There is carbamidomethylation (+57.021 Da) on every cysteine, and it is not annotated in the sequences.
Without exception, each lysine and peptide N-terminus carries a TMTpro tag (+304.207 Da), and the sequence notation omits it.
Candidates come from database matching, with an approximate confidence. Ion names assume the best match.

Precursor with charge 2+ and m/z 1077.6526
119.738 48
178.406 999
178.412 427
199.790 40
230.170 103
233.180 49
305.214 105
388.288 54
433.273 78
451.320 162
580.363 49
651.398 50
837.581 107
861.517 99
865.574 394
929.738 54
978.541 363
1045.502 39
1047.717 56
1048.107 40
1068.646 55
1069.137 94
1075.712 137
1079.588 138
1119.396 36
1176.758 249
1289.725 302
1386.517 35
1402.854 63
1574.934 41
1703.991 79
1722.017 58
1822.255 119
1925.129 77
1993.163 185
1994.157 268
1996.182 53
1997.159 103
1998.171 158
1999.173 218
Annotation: y1 451.32, y2 580.36, y3 651.40, y6 978.54, y7 1079.59, y9 1289.73, y10 1722.02, y10(2+) 861.52, b1 433.27, b2 865.57, b4 1075.71, b5 1176.76, b7 1402.85, b9 1574.93, b10 1703.99, a2 837.58, a4 1047.72, parent-H2O(2+) 1068.65, parent-NH3(2+) 1069.14, cleaved tag 305.21
Sequence: QKPITPETAEK (confidence 99%)
Modifications: only the fixed ones; Molecular formula: C78[13C]21H167N17[15N]6O28; Mass error: +1.3 ppm; Bond coverage: 8 of 10; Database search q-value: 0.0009; Species: Homo sapiens; Precursor neutral mass: 2153.291 Da; Order taken from the database: P3-I4, P6-E7

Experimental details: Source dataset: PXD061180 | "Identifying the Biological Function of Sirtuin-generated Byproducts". The sample under study is from Homo sapiens. Conditions of this sample: strain: HCT116; material: cell lysate; extract: soluble fraction after 48-58 °C heat gradient; multiplexed treatments: water control, O-acetyl-ADP-ribose, ADP-ribose, nicotinamide, NAD, AMP (1 mM each). The peptides result from digestion with trypsin. MS instrument: Orbitrap Fusion Lumos | fragmentation: HCD.